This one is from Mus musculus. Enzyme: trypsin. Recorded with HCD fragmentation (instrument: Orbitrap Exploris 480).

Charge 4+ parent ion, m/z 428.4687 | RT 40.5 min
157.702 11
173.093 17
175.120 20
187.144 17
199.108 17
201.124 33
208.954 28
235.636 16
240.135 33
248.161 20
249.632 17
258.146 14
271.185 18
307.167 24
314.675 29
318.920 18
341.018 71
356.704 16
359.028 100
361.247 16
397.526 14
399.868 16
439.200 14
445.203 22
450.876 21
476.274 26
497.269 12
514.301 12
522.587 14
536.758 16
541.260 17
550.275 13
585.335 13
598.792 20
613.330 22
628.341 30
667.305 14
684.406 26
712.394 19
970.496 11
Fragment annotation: 248.161 (y2 +TK), 361.247 (y3 +L), 476.274 (y4 +D), 613.330 (y5 +H), 307.167 (y5^2+), 712.394 (y6 +V), 356.704 (y6^2+), 970.496 (y8 +EE), 550.275 (y9^2+ +E), 598.792 (y10^2+ +P), 258.146 (b2 +KE), 450.876 (b11^3+), 240.135 (b2-18), 497.269 (b4-18), 249.632 (b4-17^2+), 541.260 (b9-17^2+), 667.305 (b11-17^2+)
Leading candidate: KEKEPEEEVHDLTK
Probability: 99%
Modifications: none
Monoisotopic mass: 1709.8472 Da
Explained intensity: 36%
Bond coverage: 9 of 13
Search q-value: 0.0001
Residues the ladder does not order: K1-E2, K3-E4, T13-K14